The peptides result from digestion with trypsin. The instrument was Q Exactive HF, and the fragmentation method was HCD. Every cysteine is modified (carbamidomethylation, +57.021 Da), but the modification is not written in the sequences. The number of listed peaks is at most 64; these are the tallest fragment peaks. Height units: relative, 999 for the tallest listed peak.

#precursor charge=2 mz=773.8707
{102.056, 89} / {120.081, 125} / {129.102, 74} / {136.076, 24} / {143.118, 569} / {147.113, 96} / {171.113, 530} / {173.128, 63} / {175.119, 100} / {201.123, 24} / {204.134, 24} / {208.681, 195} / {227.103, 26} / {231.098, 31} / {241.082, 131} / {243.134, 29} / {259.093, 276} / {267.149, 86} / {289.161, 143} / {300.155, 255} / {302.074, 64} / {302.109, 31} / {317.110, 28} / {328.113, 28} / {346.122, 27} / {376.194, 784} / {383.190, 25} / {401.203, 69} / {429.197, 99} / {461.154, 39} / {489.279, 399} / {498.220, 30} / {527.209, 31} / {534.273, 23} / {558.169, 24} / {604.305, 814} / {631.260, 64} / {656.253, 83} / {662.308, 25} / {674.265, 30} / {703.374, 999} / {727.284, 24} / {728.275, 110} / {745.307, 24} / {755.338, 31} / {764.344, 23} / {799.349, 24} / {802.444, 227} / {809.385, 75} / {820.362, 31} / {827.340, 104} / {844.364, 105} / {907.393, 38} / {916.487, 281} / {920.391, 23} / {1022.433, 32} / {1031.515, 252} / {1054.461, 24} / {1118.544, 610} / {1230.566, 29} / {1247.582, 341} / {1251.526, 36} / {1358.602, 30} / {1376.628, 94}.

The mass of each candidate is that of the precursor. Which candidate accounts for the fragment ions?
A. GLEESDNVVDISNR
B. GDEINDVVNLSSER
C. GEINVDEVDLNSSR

Which one? A, GLEESDNVVDISNR. Tally of matched b and y ions: 18 for A, 1 for B and 3 for C.

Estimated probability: 0.99
Annotation:
175.119  y1
289.161  y2
376.194  y3
489.279  y4
604.305  y5
703.374  y6
802.444  y7
916.487  y8
1031.515  y9
1118.544  y10
1247.582  y11
1376.628  y12
171.113  b2
300.155  b3
429.197  b4
631.260  b6
745.307  b7
844.364  b8
1230.566  y11-NH3
498.220  b5-H2O
727.284  b7-H2O
728.275  b7-NH3
827.340  b8-NH3
143.118  a2
401.203  a4
173.128  internal IS-CO
201.123  internal IS
231.098  internal EE-CO
241.082  internal EE-H2O
243.134  internal LE
259.093  internal EE
317.110  internal SDN
328.113  internal EES-H2O
346.122  internal EES
461.154  internal EESD
102.056  immonium E